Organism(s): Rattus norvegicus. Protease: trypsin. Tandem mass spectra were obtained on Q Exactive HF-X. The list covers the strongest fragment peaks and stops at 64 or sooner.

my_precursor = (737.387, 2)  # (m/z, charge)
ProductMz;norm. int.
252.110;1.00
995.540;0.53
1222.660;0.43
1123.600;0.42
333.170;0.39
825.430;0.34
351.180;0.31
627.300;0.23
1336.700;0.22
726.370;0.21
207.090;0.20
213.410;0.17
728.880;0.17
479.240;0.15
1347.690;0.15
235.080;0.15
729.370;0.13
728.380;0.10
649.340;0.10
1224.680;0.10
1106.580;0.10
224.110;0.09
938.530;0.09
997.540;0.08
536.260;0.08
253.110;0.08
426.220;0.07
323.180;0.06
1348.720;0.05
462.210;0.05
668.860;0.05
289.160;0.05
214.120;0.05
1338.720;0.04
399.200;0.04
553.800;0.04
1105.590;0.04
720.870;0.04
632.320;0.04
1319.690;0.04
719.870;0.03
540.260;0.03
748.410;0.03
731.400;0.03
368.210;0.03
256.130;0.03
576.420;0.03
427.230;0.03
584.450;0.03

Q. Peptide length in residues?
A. The peptide is 14 residues long.

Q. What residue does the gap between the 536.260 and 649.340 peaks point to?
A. The gap amounts to 113.080; the matching residue is leucine or isoleucine (L/I) at residue mass 113.084.

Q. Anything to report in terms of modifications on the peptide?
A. No.

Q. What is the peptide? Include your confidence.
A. HNVQGIVVSNHGGR, 99%

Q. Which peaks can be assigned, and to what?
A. 214.120: internal NV, 224.110: a2, 235.080: b2-NH3, 252.110: b2, 289.160: y3, 323.180: a3, 333.170: b3-H2O, 351.180: b3, 399.200: internal NVQG, 426.220: y4, 462.210: b4-NH3, 479.240: b4, 536.260: b5, 540.260: y5, 627.300: y6, 632.320: b6-NH3, 649.340: b6, 668.860: y13++, 726.370: y7, 728.380: precursor-H2O++, 728.880: precursor-NH3++, 748.410: b7, 825.430: y8, 938.530: y9, 995.540: y10, 1105.590: y11-H2O, 1106.580: y11-NH3, 1123.600: y11, 1222.660: y12, 1319.690: y13-NH3, 1336.700: y13